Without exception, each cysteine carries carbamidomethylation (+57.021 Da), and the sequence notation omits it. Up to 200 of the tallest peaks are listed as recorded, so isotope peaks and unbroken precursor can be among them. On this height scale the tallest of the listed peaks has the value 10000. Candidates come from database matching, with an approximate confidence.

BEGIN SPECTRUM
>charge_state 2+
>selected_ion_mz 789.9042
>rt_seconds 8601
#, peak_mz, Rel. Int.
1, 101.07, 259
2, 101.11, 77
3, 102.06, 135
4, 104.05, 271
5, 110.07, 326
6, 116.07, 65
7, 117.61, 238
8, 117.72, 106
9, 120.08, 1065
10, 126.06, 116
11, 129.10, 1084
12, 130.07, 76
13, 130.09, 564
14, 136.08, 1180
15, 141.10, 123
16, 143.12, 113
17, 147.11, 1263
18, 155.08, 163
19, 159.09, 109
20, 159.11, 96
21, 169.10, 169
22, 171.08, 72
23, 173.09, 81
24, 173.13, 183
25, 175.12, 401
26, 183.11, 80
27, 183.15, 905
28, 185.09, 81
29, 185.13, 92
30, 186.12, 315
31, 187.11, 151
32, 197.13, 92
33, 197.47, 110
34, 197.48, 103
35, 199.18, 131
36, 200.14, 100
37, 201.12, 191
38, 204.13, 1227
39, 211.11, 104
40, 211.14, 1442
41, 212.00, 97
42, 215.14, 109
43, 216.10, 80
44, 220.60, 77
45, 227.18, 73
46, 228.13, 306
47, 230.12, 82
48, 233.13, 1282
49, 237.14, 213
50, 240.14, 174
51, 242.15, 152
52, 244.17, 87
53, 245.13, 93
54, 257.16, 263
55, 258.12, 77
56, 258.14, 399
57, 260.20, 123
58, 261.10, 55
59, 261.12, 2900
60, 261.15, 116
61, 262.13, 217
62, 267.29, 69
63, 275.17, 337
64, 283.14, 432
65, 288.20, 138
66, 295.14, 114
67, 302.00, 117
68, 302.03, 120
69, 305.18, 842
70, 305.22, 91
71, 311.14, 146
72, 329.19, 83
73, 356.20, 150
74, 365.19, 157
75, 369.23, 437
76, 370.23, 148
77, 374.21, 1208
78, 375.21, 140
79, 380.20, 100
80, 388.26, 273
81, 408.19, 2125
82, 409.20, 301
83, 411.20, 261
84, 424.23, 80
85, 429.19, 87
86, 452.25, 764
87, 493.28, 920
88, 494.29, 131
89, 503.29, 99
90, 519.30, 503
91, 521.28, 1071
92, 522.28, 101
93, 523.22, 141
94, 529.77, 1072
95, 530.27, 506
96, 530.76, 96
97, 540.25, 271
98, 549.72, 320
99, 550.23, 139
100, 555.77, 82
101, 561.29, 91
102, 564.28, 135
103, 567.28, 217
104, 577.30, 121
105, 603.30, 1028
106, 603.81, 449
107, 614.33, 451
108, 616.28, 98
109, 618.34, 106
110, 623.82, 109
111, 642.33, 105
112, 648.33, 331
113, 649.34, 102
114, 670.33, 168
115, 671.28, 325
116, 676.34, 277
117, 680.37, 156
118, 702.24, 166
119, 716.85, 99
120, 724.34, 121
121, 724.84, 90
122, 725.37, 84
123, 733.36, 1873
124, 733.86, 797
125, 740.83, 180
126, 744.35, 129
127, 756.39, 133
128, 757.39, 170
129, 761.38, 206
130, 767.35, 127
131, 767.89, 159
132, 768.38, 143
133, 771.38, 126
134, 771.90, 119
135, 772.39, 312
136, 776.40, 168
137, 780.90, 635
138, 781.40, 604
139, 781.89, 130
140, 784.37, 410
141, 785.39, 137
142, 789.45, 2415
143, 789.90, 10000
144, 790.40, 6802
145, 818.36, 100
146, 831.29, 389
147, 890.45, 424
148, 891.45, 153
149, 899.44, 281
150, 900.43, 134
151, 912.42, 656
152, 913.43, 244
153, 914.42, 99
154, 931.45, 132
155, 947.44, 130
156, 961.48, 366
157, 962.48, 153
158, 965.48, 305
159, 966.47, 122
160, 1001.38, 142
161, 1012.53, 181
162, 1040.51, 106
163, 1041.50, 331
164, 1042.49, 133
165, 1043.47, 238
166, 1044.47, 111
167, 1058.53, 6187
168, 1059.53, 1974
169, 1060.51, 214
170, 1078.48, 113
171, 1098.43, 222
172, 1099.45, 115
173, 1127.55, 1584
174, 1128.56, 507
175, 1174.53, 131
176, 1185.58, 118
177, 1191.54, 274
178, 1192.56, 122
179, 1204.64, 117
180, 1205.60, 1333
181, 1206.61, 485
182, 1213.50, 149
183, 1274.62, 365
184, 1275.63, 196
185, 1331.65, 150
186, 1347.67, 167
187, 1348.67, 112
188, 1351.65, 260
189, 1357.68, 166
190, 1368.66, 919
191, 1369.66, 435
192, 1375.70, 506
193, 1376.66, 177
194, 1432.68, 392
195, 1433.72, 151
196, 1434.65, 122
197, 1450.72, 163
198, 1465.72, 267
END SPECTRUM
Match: IPYFPANQEMLQK
Reliability: very strong
Could also be: n/a
Chemical formula: C73H111N17O20S
Taxon: Homo sapiens
Precursor neutral mass: 1577.794 Da
Fragment ions: 147.11 y1 | 275.17 y2 | 388.26 y3 | 519.30 y4 | 648.33 y5 | 776.40 y6 | 890.45 y7 | 961.48 y8 | 1058.53 y9 | 529.77 y9++ | 1205.60 y10 | 603.30 y10++ | 1368.66 y11 | 1465.72 y12 | 733.36 y12++ | 211.14 b2 | 374.21 b3 | 521.28 b4 | 618.34 b5 | 1060.51 b9 | 1432.68 b12 | 129.10 y1-H2O | 130.09 y1-NH3 | 257.16 y2-H2O | 258.14 y2-NH3 | 1041.50 y9-NH3 | 356.20 b3-H2O | 1174.53 b10-NH3 | 183.15 a2 | 493.28 a4 | 780.90 parent-H2O++ | 789.90 parent++ | 141.10 int. PA-CO | 169.10 int. PA | 233.13 int. PY-CO | 242.15 int. LQ | 245.13 int. FP | 261.12 int. PY | 283.14 int. PAN | 311.14 int. YF | 408.19 int. PYF | 411.20 int. PANQ | 540.25 int. PANQE | 671.28 int. PANQEM | 101.07 immonium Q | 101.11 immonium K | 102.06 immonium E | 104.05 immonium M | 120.08 immonium F | 136.08 immonium Y | 262.13 int. PY iso1 | 375.21 b3 iso1 | 409.20 int. PYF iso1 | 494.29 a4 iso1 | 522.28 b4 iso1 | 530.27 y9++ iso1 | 603.81 y10++ iso1 | 649.34 y5 iso1 | 733.86 y12++ iso1 | 781.40 parent-H2O++ iso1 | 790.40 parent++ iso1 | 891.45 y7 iso1 | 1059.53 y9 iso1 | 1206.61 y10 iso1 | 1369.66 y11 iso1

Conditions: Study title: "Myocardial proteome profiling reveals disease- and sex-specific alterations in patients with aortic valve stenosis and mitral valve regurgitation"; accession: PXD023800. The origin of the sample is Homo sapiens. Conditions of this sample: run type: pooled QC; method: Q Exactive HF-X, label-free data-dependent acquisition, unfractionated. enzyme=trypsin. Fragmentation mode: HCD.